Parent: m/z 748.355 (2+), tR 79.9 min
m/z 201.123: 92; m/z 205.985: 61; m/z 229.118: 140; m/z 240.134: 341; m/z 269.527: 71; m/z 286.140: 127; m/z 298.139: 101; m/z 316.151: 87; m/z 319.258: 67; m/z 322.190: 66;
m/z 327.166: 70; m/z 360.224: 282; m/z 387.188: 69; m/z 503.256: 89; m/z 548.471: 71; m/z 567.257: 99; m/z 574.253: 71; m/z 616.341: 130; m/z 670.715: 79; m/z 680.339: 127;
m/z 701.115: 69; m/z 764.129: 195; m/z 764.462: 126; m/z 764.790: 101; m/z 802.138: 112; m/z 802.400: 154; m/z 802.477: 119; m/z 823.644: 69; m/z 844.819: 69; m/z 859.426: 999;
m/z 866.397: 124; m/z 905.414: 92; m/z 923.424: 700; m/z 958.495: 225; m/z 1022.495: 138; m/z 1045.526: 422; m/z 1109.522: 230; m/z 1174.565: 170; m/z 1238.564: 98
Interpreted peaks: 240.134: b(3)-H2O+; 298.139: internal-VES-H2O; 316.151: internal-VES; 387.188: b(4)+; 503.256: y(5)-CH4SO+; 567.257: y(5)+; 616.341: y(6)-CH4SO+; 680.339: y(6)+; 802.400: y(8)-CH4SO+; 859.426: y(9)-CH4SO+; 866.397: y(8)+; 905.414: y(9)-H2O+; 923.424: y(9)+; 958.495: y(10)-CH4SO+; 1022.495: y(10)+; 1045.526: y(11)-CH4SO+; 1109.522: y(11)+; 1174.565: y(12)-CH4SO+; 1238.564: y(12)+
Leading candidate: GTVESVGGELSM[Oxidation]TGR
Confidence: almost certain, 99%
Modified residues: oxidation on M12
Chemical formula: C59H102N18O25S
Monoisotopic mass: 1494.6984 Da
Share of listed intensity explained: 68%
Bonds covered: 7 of 14
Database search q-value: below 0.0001
Protein: Phosphomethylpyrimidine synthase (thiC, Q8KCH9)
Taxon: Chlorobaculum tepidum
Neutral mass: 1494.695 Da

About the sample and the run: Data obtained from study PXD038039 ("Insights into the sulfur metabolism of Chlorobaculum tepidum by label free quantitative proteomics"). Source species: Chlorobaculum tepidum TLS. Recorded for this sample: material: whole cell lysate; time: 20 hours post incubation. The digestion used trypsin. Note that fragmentation was by HCD.